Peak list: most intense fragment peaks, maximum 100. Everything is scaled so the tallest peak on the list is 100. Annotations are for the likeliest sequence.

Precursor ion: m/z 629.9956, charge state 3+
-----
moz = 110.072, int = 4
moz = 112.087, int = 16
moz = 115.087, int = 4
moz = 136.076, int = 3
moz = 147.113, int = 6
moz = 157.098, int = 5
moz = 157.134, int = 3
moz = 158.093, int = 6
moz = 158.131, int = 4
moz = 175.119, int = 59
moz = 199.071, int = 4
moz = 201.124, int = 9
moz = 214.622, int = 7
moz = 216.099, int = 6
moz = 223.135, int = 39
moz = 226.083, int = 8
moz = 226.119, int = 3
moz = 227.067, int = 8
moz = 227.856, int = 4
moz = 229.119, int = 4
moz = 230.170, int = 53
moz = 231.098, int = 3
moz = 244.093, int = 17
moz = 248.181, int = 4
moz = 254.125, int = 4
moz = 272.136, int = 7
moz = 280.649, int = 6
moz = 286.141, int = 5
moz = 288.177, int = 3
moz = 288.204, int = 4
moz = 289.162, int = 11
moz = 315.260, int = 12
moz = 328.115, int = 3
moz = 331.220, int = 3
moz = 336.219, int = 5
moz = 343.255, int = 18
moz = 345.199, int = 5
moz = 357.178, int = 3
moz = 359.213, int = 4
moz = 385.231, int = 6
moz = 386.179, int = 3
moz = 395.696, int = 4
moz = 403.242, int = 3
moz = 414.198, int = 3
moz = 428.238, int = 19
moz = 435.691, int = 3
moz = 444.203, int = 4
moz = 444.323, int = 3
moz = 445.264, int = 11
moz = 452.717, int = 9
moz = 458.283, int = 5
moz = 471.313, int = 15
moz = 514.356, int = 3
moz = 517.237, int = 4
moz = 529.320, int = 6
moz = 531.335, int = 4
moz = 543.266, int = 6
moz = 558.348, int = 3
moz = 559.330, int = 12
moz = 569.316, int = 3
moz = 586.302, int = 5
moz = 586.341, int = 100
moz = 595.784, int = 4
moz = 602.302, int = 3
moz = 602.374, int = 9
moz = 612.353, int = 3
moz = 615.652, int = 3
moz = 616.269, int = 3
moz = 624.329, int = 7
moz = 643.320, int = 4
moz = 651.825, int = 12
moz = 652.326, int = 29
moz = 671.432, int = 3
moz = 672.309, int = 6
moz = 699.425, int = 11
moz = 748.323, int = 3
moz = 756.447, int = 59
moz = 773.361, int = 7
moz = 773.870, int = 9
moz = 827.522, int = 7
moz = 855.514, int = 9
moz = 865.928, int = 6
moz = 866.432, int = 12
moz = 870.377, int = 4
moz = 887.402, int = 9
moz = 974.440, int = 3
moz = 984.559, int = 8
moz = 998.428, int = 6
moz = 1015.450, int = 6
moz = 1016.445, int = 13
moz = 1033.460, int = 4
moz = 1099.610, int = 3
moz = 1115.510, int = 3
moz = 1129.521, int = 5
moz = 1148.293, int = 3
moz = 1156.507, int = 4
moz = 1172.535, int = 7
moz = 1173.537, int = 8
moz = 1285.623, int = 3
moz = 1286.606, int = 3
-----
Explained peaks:
y1 175.119
y2 331.220
y3 445.264
y3^2 223.135
y4^2 280.649
y6^2 395.696
y7^2 452.717
y8 1033.460
y8^2 517.237
y11^2 651.825
y13^2 773.361
b1 343.255
b2 471.313
b3 586.341
b4 699.425
b5 756.447
b6 855.514
b7 984.559
y1-NH3 158.093
y3-NH3 428.238
y3-NH3^2 214.622
y4-NH3 543.266
y4-NH3^2 272.136
y5-NH3 672.309
y7-NH3 887.402
y7-NH3^2 444.203
y8-H2O 1015.450
y8-NH3 1016.445
y9-NH3 1115.510
y10-NH3 1172.535
y11-NH3 1285.623
b3-NH3 569.316
a1 315.260
a3 558.348
a4 671.432
a6 827.522
GV internal 157.098
DI-CO internal 201.124
NT internal 216.099
DI internal 229.119
TE internal 231.098
QD internal 244.093
DIG internal 286.141
QDI internal 357.178
DNR internal 386.179
QDIG internal 414.198
immonium R-NH3 112.087
tag ion 230.170
y10-NH3+i 1173.537
Candidate: (tmt)-LQDIGVENTEDNRR (prob. 99%)
Modifications: a TMT 6/10/11-plex tag on the N-terminus
Elemental formula: C74[13C]4H131N24[15N]O29
Precursor mass error: +0.0 ppm
Bonds covered: 12 of 13

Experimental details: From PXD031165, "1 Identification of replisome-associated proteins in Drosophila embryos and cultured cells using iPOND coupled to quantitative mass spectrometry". Material from Drosophila melanogaster was analysed. The digest was prepared with trypsin. The fragments were produced by HCD.